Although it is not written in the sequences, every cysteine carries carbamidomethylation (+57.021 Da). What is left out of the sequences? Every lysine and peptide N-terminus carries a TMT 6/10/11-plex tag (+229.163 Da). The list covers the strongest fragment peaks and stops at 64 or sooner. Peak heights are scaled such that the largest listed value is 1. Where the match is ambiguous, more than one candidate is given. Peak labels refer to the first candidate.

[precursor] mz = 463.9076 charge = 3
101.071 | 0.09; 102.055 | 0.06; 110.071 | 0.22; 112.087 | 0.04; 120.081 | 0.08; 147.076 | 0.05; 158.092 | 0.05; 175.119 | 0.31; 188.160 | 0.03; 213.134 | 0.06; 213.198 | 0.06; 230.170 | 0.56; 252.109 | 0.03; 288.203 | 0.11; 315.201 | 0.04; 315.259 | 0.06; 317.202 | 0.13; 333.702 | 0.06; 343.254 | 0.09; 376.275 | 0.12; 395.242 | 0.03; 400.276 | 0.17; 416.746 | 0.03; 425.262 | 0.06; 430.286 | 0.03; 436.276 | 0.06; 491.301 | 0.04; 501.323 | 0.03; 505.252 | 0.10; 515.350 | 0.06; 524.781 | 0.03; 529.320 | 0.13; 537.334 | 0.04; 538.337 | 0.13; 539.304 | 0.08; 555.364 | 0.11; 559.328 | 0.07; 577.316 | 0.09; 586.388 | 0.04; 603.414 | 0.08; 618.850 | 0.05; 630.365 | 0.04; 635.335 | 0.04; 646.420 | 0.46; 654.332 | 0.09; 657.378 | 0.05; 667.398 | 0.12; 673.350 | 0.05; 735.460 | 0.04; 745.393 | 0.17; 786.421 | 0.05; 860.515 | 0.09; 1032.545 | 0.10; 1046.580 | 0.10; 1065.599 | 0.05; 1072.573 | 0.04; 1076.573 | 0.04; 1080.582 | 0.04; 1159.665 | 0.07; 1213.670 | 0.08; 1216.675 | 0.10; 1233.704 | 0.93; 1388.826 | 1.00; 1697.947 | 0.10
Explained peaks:
m/z 175.12: y1 +R
m/z 288.20: y2 +I
m/z 425.26: y3 +H
m/z 213.13: y3 2+
m/z 539.30: y4 +N
m/z 654.33: y5 +D
m/z 317.20: b1 +S
m/z 635.34: b4 +FNG
m/z 158.09: y1-NH3
m/z 436.28: a2
m/z 110.07: imm H
m/z 112.09: imm R-NH3
m/z 120.08: imm F
m/z 230.17: intact tag
Putative peptide: SFNGTDNHIR - confident
Chemical formula: C56[13C]4H93N18[15N]O19
Precursor mass error: +0.7 ppm
Cleavages seen: 7 of 9
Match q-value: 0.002
From protein: Protein FAM83B (FAM83B, Q5T0W9)
Residues: 466-475
Protein's organism: Homo sapiens

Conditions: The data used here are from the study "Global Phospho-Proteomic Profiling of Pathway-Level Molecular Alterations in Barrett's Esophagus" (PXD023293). The sample was sourced from Homo sapiens. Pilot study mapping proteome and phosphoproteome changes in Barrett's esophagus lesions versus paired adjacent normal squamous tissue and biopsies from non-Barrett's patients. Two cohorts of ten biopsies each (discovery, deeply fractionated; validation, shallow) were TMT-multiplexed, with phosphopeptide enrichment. The sample: material: esophageal biopsy; multiplexed: Barrett's esophagus, paired adjacent normal and non-Barrett's control biopsies. Cleaved with trypsin. Recorded on Q Exactive HF-X. The software merged each recognised isotope cluster into one peak at charge 1.